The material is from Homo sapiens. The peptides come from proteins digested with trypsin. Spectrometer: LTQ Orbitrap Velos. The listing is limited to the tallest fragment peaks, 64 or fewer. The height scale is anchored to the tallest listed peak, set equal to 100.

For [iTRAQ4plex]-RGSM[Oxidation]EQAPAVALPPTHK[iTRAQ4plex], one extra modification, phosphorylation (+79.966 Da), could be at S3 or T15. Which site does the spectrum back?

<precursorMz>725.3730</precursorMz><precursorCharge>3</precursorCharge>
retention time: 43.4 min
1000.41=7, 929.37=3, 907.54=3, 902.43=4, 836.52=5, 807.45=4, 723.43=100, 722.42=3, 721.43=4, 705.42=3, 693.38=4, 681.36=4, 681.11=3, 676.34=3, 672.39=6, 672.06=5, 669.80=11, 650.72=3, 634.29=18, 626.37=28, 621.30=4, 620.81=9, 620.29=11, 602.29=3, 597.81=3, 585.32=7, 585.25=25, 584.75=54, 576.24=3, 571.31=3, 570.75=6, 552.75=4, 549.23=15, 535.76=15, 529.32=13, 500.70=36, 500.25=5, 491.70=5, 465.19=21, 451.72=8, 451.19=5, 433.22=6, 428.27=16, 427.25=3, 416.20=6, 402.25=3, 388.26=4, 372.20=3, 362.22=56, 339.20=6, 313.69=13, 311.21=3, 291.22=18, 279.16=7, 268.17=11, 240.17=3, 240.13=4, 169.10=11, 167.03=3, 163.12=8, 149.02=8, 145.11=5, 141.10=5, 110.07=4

The evidence from y(5)^2 at 362.22, b(9)^2 at 584.75 and y(5) at 723.43 fits S3 and not T15. The residue carrying it is S3: [iTRAQ4plex]-RGS[Phospho]M[Oxidation]EQAPAVALPPTHK[iTRAQ4plex].

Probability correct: 99%
Ion assignments: imm(H) = 110.07, internal AP-28 = 141.10, cleaved tag = 145.11, internal AP = 169.10, internal APA = 240.13, internal PAV = 268.17, y(1) = 291.22, y(4)^2 = 313.69, internal APAV = 339.20, y(5)^2 = 362.22, b(6)-98^2 = 416.20, b(3)-98 = 427.25, y(2) = 428.27, internal PPTH = 433.22, b(7)-98^2 = 451.72, b(6)^2 = 465.19, b(7)-18^2 = 491.70, b(8)-98^2 = 500.25, b(7)^2 = 500.70, y(3) = 529.32, b(9)-98^2 = 535.76, b(8)^2 = 549.23, b(9)-17^2 = 576.24, b(9)^2 = 584.75, b(9)^2 13C = 585.25, b(11)-98^2 = 620.81, b(11)-98^2 13C = 621.30, y(4) = 626.37, b(10)^2 = 634.29, b(11)^2 = 669.80, y(5)-18 = 705.42, y(5) = 723.43, y(6) = 836.52, b(7)-98 = 902.43, y(7) = 907.54, b(6) = 929.37, b(7) = 1000.41